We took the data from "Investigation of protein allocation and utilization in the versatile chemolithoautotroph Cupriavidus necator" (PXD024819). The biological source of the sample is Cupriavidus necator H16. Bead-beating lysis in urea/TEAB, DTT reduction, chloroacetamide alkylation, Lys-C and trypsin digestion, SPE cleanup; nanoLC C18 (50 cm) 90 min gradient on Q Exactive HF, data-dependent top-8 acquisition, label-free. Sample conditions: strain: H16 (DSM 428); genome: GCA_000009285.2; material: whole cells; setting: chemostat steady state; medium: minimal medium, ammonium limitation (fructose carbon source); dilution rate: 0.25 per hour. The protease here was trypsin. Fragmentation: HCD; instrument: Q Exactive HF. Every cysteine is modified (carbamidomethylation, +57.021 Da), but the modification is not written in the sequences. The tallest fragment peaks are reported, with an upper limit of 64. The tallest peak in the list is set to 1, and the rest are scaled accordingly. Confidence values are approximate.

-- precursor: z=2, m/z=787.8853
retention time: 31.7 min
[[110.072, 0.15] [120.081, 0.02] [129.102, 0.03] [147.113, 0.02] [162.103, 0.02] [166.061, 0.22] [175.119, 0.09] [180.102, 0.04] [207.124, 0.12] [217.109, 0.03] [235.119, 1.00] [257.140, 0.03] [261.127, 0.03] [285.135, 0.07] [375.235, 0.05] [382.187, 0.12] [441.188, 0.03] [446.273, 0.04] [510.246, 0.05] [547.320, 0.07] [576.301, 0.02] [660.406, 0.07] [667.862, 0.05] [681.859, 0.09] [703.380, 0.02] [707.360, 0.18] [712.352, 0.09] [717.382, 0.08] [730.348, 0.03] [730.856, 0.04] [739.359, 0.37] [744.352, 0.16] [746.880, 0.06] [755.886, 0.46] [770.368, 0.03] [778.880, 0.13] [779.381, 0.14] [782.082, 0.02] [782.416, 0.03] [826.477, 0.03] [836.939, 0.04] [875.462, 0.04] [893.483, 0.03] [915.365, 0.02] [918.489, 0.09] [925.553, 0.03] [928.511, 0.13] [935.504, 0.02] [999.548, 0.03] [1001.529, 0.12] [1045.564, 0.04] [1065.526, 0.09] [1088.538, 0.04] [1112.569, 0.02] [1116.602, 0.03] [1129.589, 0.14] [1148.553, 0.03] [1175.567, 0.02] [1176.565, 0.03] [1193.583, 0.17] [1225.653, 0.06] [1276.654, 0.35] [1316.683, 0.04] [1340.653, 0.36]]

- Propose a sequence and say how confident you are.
  1. PHFQM[+15.9949]EELTASIR: 99%

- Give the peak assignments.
  H immonium = 110.072, F immonium = 120.081, y1 = 175.119, a2 = 207.124, b2-H2O = 217.109, b2 = 235.119, int. HF-CO = 257.140, int. HF = 285.135, y3 = 375.235, b3 = 382.187, y4 = 446.273, b4 = 510.246, y5 = 547.320, y6 = 660.406, y12-CH4SO^2 = 707.360, y12-H2O^2 = 730.348, y12-H2O^2 iso1 = 730.856, y12^2 = 739.359, prec-CH4SO^2 = 755.886, prec-H2O^2 = 778.880, prec-H2O^2 iso1 = 779.381, b7 = 915.365, y8 = 918.489, y9-CH4SO = 1001.529, y9 = 1065.526, y10-CH4SO = 1129.589, y10-H2O = 1175.567, y10-NH3 = 1176.565, y10 = 1193.583, y11-CH4SO = 1276.654, y11 = 1340.653

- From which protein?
  Type VI secretion system contractile sheath large subunit (tssC, Q0JYF9), residues 481 to 493.